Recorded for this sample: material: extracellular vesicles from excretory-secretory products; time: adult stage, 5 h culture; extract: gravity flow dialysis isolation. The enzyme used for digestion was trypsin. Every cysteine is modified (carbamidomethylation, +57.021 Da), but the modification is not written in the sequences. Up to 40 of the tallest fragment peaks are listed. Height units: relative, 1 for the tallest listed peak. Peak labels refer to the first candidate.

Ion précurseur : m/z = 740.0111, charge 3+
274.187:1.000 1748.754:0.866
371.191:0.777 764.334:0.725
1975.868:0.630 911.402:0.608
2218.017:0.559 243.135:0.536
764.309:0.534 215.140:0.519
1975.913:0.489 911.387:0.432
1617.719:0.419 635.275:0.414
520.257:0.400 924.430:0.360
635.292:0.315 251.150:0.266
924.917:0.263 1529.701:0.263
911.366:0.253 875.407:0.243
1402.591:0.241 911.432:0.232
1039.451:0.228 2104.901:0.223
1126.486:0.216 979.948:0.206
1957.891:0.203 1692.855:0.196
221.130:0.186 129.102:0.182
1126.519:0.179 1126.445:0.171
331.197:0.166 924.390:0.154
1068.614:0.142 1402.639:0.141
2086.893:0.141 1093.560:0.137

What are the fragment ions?
* 274.187 = y2+
* 1748.754 = y14+
* 371.191 = b3+
* 764.334 = y6+
* 1975.868 = y16+
* 2218.017 = precursor+
* 243.135 = b2+
* 215.140 = a2+
* 911.387 = y7+
* 1617.719 = y13+
* 635.275 = y5+
* 520.257 = y4+
* 924.430 = y15++
* 1402.591 = y11+
* 1039.451 = y8+
* 2104.901 = y17+
* 1126.486 = y9+
* 979.948 = y16-NH3++
* 1957.891 = y16-H2O+
* 2086.893 = y17-H2O+

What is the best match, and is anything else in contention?
IEQVMSKFESQFEDMDVR
Certainty: 99%

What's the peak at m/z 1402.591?
The identity of the m/z 1402.591 peak is y11+: the last 11 residues (FESQFEDMDVR), charge 1+.